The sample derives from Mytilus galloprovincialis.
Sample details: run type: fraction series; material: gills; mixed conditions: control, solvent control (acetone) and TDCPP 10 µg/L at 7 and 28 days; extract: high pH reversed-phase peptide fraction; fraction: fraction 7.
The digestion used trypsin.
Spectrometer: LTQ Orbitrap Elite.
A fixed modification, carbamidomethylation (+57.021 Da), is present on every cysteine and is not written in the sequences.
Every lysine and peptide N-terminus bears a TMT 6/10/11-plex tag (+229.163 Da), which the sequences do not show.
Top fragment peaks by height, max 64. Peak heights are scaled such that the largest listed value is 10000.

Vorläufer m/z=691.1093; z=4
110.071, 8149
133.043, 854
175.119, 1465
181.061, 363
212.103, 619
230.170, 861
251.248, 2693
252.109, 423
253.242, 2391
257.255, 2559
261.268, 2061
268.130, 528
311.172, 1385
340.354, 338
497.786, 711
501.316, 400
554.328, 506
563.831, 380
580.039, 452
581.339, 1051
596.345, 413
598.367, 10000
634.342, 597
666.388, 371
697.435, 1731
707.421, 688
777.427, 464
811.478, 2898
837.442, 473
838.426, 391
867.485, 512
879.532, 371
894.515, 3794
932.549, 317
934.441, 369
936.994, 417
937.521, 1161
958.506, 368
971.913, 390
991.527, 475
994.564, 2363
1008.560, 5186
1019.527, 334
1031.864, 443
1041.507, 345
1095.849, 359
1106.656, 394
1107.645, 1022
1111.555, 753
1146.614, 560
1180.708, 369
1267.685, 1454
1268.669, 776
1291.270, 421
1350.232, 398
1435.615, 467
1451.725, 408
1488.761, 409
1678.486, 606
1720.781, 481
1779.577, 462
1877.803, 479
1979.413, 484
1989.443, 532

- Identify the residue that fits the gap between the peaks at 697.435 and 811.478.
  It works out to 114.043, which fits asparagine (N) (residue mass 114.043).

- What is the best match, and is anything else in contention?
  KYEDICPSTHNM(ox)NVPNVIR
Reliability: 99%

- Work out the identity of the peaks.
  * 110.071 = imm(H)
* 133.043 = imm(C(cam))
* 175.119 = y1
* 212.103 = int PN
* 230.170 = tag ion
* 252.109 = int HN
* 311.172 = int NVP
* 497.786 = b4++
* 501.316 = y4
* 554.328 = b5++
* 581.339 = y5-NH3
* 598.367 = y5
* 634.342 = b6++
* 697.435 = y6
* 811.478 = y7
* 879.532 = b3
* 894.515 = y8-CH4SO
* 958.506 = y8
* 994.564 = b4
* 1008.560 = y9-CH4SO
* 1107.645 = b5
* 1267.685 = b6

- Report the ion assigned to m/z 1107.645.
  m/z 1107.645 is b5: the first 5 residues (KYEDI), charge 1+.

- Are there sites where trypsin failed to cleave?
  1 (after K1).

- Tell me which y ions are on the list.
  y1, y4, y5, y6, y7 and y8.

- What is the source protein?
  Translation initiation factor 5A (MGAL_10B070807, A0A8B6BUC5), residues 71 to 89.